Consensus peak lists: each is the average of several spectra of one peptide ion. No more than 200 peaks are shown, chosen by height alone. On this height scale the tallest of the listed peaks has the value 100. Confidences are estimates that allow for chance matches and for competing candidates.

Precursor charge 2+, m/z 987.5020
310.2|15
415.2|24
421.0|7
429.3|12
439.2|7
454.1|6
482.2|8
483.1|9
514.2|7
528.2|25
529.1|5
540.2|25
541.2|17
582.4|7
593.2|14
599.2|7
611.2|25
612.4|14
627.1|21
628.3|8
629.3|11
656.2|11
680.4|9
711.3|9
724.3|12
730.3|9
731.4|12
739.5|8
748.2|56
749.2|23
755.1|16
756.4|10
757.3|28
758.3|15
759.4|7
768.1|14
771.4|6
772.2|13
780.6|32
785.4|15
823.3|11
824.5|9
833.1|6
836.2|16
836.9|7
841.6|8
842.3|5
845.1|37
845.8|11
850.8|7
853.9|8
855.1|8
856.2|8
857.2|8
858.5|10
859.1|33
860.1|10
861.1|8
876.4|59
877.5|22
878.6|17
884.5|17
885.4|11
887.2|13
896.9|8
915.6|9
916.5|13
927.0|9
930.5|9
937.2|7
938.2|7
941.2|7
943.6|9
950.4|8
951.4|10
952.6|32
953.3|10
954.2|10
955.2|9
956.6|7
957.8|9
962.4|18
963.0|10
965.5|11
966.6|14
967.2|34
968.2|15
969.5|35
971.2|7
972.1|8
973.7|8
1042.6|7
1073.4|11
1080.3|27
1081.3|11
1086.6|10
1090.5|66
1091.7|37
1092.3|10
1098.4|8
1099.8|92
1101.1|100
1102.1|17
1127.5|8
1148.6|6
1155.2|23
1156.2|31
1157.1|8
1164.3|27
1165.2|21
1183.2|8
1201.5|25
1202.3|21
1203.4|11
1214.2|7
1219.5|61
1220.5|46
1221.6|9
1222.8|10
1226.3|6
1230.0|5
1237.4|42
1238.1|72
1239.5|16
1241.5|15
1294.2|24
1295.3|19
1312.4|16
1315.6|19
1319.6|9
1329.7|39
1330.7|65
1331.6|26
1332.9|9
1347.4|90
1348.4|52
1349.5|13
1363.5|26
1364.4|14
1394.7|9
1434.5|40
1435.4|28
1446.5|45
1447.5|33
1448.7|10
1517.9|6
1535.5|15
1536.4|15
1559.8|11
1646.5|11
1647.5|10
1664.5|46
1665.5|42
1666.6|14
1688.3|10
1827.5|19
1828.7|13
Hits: {"VWELVQETIQHATEYK": 0.99}
PTMs: none
Elemental formula: C90H136N22O28
Share of listed intensity explained: 38%
Protein match: 3'(2'),5'-bisphosphate nucleotidase (tol1, O94505)
Residues whose order the peaks leave open: V1-W2, T8-I9, Y15-K16
Ions assigned: 310.2 is y(2); 415.2 is b(3); 421.0 is y(3)-H2O; 439.2 is y(3); 528.2 is b(4); 529.1 is b(4) isotope; 540.2 is y(4); 599.2 is a(5); 611.2 is y(5); 627.1 is b(5); 748.2 is y(6); 749.2 is y(6) isotope; 755.1 is b(6); 771.4 is y(13)-H2O²⁺; 780.6 is y(13)²⁺; 845.1 is y(14)²⁺; 856.2 is a(7); 876.4 is y(7); 877.5 is y(7) isotope; 971.2 is y(8)-H2O; 1073.4 is y(9)-NH3; 1090.5 is y(9); 1091.7 is y(9) isotope; 1098.4 is b(9); 1219.5 is y(10); 1220.5 is y(10) isotope; 1226.3 is b(10); 1347.4 is y(11); 1348.4 is y(11) isotope; 1363.5 is b(11); 1364.4 is b(11) isotope; 1434.5 is b(12); 1435.4 is b(12) isotope; 1446.5 is y(12); 1447.5 is y(12) isotope; 1535.5 is b(13); 1536.4 is b(13) isotope; 1559.8 is y(13); 1664.5 is b(14); 1665.5 is b(14) isotope

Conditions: Organism of origin: Schizosaccharomyces pombe. Fragmentation method: CID. Fragment masses are of low resolution, good to about 0.5 m/z.